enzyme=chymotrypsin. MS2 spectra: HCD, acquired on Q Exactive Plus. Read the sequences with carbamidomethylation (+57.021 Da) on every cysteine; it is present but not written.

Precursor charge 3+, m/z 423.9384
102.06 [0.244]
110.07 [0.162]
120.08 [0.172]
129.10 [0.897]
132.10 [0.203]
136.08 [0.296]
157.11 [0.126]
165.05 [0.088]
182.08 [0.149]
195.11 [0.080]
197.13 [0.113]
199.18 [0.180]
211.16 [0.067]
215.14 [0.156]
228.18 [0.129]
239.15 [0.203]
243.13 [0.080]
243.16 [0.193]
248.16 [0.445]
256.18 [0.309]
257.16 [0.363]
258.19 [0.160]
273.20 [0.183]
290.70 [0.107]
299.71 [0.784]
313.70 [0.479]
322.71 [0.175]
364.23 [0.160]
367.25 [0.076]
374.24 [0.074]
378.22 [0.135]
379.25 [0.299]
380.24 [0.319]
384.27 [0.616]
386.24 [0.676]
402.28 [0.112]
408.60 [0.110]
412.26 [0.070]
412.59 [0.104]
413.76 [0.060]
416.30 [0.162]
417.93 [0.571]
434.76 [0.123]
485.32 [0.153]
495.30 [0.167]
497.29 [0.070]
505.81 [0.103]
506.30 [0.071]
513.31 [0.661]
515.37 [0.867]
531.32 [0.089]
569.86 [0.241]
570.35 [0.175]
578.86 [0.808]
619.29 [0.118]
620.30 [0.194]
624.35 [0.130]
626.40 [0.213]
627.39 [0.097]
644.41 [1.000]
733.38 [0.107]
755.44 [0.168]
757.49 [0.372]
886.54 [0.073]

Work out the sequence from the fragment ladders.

Precursor m/z 423.9384 at 3+ works out to 1268.793 Da neutral mass.

For the y series, read from the C-terminus and start from water plus a proton (19.018):
y1 132.10: +113.08 = L/I
y3 416.30: +284.20 = a gap consistent with K + R
y4 515.37: +99.07 = V
y5 644.41: +129.04 = E
y6 757.49: +113.08 = L/I
y7 886.54: +129.05 = E
Last y ion to whole peptide (MH+): 383.26 = a stretch that the mass alone does not identify

Start at 1.007 (a proton) and follow the b series from the N-terminus:
b2 256.18: +255.17 = a gap consistent with R + V
b3 384.27: +128.09 = K
b4 513.31: +129.04 = E
b5 626.40: +113.09 = L/I
b6 755.44: +129.04 = E

Together the steps give <255.17>KELEV<284.20>L, with each open stretch written as its mass. L stands for leucine or isoleucine, which have the same mass.

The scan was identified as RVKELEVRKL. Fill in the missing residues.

RV weighs 255.170, for the gap of 255.17.
RK weighs 284.196, for the gap of 284.20.
The peptide's calculated mass is 1268.793 Da.

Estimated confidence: high, 99%
Peak annotations:
* 132.10 = y1
* 416.30 = y3
* 515.37 = y4
* 258.19 = y4^2
* 644.41 = y5
* 322.71 = y5^2
* 757.49 = y6
* 379.25 = y6^2
* 886.54 = y7
* 256.18 = b2
* 384.27 = b3
* 513.31 = b4
* 257.16 = b4^2
* 626.40 = b5
* 313.70 = b5^2
* 755.44 = b6
* 378.22 = b6^2
* 505.81 = b8^2
* 569.86 = b9^2
* 627.39 = y5-NH3
* 434.76 = y7-H2O^2
* 239.15 = b2-NH3
* 120.08 = b2-NH3^2
* 367.25 = b3-NH3
* 495.30 = b4-H2O
* 248.16 = b4-H2O^2
* 497.29 = b8-NH3^2
* 228.18 = a2
* 485.32 = a4
* 417.93 = prec-H2O^3
* 215.14 = internal EL-CO
* 243.13 = internal EL
* 102.06 = immonium E